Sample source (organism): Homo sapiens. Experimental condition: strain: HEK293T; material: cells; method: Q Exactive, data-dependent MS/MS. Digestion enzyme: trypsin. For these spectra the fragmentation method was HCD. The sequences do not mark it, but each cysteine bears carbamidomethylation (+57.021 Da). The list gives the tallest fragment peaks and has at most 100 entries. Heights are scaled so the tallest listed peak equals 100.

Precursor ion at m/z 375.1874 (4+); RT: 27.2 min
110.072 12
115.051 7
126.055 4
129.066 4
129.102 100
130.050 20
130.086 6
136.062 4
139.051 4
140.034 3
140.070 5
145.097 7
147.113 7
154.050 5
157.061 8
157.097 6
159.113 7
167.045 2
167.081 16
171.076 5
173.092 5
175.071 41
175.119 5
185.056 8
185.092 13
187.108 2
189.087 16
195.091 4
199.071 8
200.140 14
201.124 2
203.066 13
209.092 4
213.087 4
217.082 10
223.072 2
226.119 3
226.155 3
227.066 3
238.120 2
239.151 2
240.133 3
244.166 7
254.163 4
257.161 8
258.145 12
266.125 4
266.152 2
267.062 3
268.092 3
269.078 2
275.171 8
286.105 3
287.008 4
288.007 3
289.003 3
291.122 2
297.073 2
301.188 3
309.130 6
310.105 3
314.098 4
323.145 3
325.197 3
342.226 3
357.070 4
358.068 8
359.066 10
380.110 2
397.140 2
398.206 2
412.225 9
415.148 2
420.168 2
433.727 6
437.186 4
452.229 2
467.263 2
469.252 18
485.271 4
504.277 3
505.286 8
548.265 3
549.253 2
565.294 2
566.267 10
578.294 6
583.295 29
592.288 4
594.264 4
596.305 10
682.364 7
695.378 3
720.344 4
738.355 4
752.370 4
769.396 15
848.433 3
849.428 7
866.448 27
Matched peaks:
| m/z | ion |
|---|---|
| 147.113 | y1 +K |
| 275.171 | y2 +Q |
| 469.252 | y4 +GH |
| 583.295 | y5 +N |
| 682.364 | y6 +V |
| 769.396 | y7 +S |
| 866.448 | y8 +P |
| 433.727 | y8(2+) |
| 203.066 | b2 +DS |
| 129.102 | y1-18 |
| 130.086 | y1-17 |
| 257.161 | y2-18 |
| 258.145 | y2-17 |
| 452.229 | y4-17 |
| 566.267 | y5-17 |
| 752.370 | y7-17 |
| 848.433 | y8-18 |
| 849.428 | y8-17 |
| 185.056 | b2-18 |
| 314.098 | b3-18 |
| 415.148 | b4-18 |
| 175.071 | a2 |
| 301.188 | int(TAK) |
| 309.130 | int(NGH) |
| 323.145 | int(GHQ) |
| 398.206 | int(PSVN) |
| 437.186 | int(NGHQ) |
| 592.288 | int(PSVNGH) |
| 110.072 | H immonium |
Putative IDs:
- DSETAKPSVNGHQK: secure, 99%
Modifications: none; Chemical formula: C61H100N20O24; Error: -1.0 ppm; Cleavages seen: 8 of 13; Protein: Limb region 1 protein homolog (LMBR1, Q8WVP7); Neutral mass: 1496.720 Da